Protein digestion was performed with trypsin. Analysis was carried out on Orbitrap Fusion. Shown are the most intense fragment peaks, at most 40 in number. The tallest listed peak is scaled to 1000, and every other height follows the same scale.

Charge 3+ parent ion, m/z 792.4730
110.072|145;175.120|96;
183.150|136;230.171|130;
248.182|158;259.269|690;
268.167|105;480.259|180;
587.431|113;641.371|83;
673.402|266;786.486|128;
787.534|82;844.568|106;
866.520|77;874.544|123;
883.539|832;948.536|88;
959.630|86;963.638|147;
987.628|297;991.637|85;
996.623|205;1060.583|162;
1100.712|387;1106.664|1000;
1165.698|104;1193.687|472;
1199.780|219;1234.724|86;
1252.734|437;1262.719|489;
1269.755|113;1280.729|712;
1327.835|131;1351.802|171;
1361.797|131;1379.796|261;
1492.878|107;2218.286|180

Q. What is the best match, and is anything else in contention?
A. (+229.16)-K(+229.16)LSGFDSSVLPIGIQLSR
Posterior probability: 0.99
Also possible: none close

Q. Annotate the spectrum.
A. 175.120 y1, 230.171 tag ion, 268.167 int(PIG), 587.431 b1, 673.402 y6, 786.486 y7, 844.568 b4, 866.520 y8-NH3, 883.539 y8, 963.638 a5, 991.637 b5, 996.623 y9, 1106.664 b6, 1165.698 y11-NH3, 1193.687 b7, 1252.734 y12-NH3, 1262.719 b8-H2O, 1269.755 y12, 1280.729 b8, 1351.802 a9, 1361.797 b9-H2O, 1379.796 b9, 1492.878 b10